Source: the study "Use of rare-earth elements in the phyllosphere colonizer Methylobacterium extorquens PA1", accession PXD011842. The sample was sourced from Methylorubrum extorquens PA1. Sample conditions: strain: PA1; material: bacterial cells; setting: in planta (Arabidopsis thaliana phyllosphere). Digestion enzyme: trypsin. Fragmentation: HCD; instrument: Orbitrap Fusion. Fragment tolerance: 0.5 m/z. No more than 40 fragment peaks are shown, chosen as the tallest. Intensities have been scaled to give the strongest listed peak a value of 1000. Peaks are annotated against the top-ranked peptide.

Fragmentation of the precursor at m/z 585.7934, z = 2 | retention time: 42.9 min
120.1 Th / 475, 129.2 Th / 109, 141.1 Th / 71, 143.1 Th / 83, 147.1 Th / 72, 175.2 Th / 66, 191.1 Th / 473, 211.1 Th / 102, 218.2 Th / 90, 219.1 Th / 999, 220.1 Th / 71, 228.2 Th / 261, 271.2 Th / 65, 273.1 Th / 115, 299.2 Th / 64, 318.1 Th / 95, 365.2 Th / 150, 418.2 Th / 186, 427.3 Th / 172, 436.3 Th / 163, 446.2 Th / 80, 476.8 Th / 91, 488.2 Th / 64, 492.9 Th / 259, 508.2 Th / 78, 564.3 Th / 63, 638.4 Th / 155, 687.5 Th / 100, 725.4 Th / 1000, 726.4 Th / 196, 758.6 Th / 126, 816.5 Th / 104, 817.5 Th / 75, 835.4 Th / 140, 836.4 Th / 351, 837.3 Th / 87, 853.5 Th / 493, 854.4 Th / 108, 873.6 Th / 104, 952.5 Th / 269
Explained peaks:
129.2,y1-H2O
147.1,y1
191.1,a2
218.2,y2
219.1,b2
318.1,b3
365.2,y3
427.3,y8++
436.3,y4
446.2,b4
476.8,y9++
638.4,y6
725.4,y7
726.4,y7 13C
835.4,y8-H2O
836.4,y8-NH3
837.3,y8-NH3 13C
853.5,y8
854.4,y8 13C
952.5,y9
Best candidate: FAVQSSDAFAK
Confidence in the match: 99%
Modified residues: none; Chemical formula: C53H79N13O17; Share of listed intensity explained: 68%; Bonds covered: 8 of 10; Precursor neutral mass: 1169.572 Da